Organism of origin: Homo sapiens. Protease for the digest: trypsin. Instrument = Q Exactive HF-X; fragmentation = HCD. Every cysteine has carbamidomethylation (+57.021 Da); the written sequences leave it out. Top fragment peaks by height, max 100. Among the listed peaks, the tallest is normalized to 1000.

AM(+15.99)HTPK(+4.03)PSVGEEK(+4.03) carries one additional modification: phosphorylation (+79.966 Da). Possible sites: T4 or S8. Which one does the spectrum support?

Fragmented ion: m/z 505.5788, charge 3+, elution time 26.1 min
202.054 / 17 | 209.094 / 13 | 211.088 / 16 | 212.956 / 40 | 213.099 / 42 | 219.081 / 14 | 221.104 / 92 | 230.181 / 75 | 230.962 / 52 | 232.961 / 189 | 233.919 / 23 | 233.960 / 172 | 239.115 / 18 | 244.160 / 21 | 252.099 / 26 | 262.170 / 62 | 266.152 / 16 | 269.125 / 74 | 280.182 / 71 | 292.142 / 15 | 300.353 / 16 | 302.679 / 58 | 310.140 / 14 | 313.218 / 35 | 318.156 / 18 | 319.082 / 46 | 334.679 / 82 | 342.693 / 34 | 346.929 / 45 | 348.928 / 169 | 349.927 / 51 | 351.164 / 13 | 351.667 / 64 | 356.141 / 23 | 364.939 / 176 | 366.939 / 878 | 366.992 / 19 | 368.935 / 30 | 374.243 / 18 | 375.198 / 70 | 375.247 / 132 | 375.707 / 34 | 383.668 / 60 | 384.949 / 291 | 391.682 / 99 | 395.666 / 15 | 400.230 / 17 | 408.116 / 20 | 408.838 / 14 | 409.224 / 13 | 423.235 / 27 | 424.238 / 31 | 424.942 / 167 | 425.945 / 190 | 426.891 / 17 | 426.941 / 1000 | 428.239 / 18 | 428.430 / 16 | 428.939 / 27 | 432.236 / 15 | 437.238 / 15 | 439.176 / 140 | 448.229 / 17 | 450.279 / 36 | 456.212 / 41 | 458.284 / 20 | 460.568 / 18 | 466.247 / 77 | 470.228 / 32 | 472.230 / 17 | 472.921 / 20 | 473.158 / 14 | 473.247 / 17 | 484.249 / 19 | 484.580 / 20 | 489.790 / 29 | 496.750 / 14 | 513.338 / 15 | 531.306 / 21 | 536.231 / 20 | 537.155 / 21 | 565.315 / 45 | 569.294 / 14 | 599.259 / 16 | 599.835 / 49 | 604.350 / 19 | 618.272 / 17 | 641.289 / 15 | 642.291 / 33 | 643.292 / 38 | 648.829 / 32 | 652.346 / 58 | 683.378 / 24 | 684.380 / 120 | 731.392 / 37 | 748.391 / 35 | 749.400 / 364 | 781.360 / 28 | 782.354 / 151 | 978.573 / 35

b6++ at 383.668, y6+ at 652.346 and y7+ at 749.400 can be explained by T4 but not by S8. The peptide is AM(+15.99)HT(+79.97)PK(+4.03)PSVGEEK(+4.03), with the modification on T4.

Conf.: confident, 99%
Ions assigned: 219.081 (b2+) | 262.170 (y2-H2O+) | 280.182 (y2+) | 292.142 (b3-CH4SO+) | 334.679 (b6-H3PO4++) | 356.141 (b3+) | 383.668 (b6++) | 409.224 (y3+) | 439.176 (b4-H3PO4+) | 466.247 (y4+) | 470.228 (int(PSVGE)) | 472.921 (p-H3PO4+++) | 473.158 (b4-CH4SO+) | 484.249 (p-CH4SO+++) | 484.580 (p-CH4SO+++ isotope) | 489.790 (y9++) | 513.338 (int(PK(+4.03)PSV)) | 531.306 (y10-H3PO4++) | 536.231 (b5-H3PO4+) | 537.155 (b4+) | 565.315 (y5+) | 599.835 (y11-H3PO4++) | 618.272 (b11++) | 648.829 (y11++) | 652.346 (y6+) | 731.392 (y7-H2O+) | 749.400 (y7+) | 978.573 (y9+)